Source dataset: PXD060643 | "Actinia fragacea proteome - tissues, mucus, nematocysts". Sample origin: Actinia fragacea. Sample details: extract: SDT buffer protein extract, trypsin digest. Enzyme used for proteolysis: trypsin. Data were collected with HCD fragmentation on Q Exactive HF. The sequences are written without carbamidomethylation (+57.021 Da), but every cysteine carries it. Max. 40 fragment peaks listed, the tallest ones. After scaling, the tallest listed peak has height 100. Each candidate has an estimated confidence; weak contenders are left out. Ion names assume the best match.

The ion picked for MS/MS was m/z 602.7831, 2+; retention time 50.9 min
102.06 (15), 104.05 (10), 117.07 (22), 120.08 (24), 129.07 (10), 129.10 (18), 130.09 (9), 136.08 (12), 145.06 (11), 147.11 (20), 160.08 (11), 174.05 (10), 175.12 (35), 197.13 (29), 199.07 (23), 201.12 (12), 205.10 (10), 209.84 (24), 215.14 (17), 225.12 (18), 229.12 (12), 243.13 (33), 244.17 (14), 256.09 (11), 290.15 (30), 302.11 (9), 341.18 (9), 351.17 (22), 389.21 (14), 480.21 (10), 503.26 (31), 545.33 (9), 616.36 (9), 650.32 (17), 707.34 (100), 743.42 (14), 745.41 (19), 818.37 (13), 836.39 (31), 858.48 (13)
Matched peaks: immonium E (102.06) | GS-CO internal (117.07) | immonium F (120.08) | GS internal (145.06) | y1 (175.12) | a2 (197.13) | b2 (225.12) | y2 (290.15) | b4-H2O (351.17) | y3 (389.21) | b5-H2O (480.21) | y4 (503.26) | y5 (650.32) | y6 (707.34) | y7-H2O (818.37) | y7 (836.39)
Peptide: (pyro)-QIGSEGFNVDR
Probability: 0.99
Other possibilities: n/a
Mass error: -0.3 ppm; From protein: PDZ and LIM domain protein 5-like isoform X2 (LOC116308055, A0A6P8J3P7); Protein positions: 504-514; Order not fixed by the main ion series: Q1-I2, G3-S4